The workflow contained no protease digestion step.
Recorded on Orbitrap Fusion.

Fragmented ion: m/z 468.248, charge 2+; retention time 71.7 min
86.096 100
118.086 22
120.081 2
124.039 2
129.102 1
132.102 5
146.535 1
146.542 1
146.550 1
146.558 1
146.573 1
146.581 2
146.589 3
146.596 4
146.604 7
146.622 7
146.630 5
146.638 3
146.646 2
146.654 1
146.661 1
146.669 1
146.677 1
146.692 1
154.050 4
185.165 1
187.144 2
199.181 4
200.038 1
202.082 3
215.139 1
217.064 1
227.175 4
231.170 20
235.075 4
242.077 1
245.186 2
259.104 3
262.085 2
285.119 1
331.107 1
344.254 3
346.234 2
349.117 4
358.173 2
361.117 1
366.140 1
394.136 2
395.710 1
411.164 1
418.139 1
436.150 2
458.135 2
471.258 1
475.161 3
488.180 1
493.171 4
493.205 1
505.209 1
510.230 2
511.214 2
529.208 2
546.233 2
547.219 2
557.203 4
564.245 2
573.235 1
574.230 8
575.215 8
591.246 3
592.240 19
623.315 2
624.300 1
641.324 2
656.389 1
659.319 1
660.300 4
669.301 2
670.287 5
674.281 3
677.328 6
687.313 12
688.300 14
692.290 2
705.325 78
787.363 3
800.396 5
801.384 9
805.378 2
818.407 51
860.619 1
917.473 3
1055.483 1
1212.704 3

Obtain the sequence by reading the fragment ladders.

From precursor m/z 468.248 and charge 2+, the neutral mass comes to 934.481 Da.

y ladder from the C-terminus, baseline water + proton = 19.018:
y1 118.086: +99.068 = V
y2 231.170: +113.084 = L/I
y3 344.254: +113.084 = L/I
Delta mass, final y ion to intact peptide (MH+): 591.23 = an open gap

Series: b; read from: N-terminus; start: a proton (1.007):
b2 235.075: +234.068 = maybe C + M, or M(+15.99) + S; order not shown
b3 349.117: +114.042 = N
b4 436.150: +87.033 = S
b5 493.171: +57.021 = G
b6 592.240: +99.069 = V
b7 705.325: +113.085 = L/I
b8 818.407: +113.082 = L/I
Last b ion to whole peptide (MH+, less water): 99.07 = V

Putting the steps together: [234.068]NSGVLLV. This is not a full sequence. I and L are not distinguished.

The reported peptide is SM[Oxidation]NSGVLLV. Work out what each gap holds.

SM[Oxidation] weighs 234.067, for the gap of 234.068.
Calculated mass 934.479 Da; observed 934.481 Da.

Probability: 99%
Peak assignments: {"y(1)": 118.086, "y(2)": 231.170, "y(3)": 344.254, "b(2)": 235.075, "b(3)": 349.117, "b(4)": 436.150, "b(5)": 493.171, "b(6)": 592.240, "b(7)": 705.325, "b(8)": 818.407, "b(2)-H2O": 217.064, "b(3)-CH4SO": 285.119, "b(3)-H2O": 331.107, "b(4)-H2O": 418.139, "b(5)-H2O": 475.161, "b(6)-H2O": 574.230, "b(6)-NH3": 575.215, "b(7)-CH4SO": 641.324, "b(7)-H2O": 687.313, "b(7)-NH3": 688.300, "b(8)-H2O": 800.396, "b(8)-NH3": 801.384, "a(6)": 564.245, "a(7)": 677.328, "int LL-CO": 199.181, "int NS": 202.082, "int LL": 227.175, "int NSG": 259.104, "int M[Oxidation]N": 262.085, "int NSGV": 358.173, "L/I immonium": 86.096}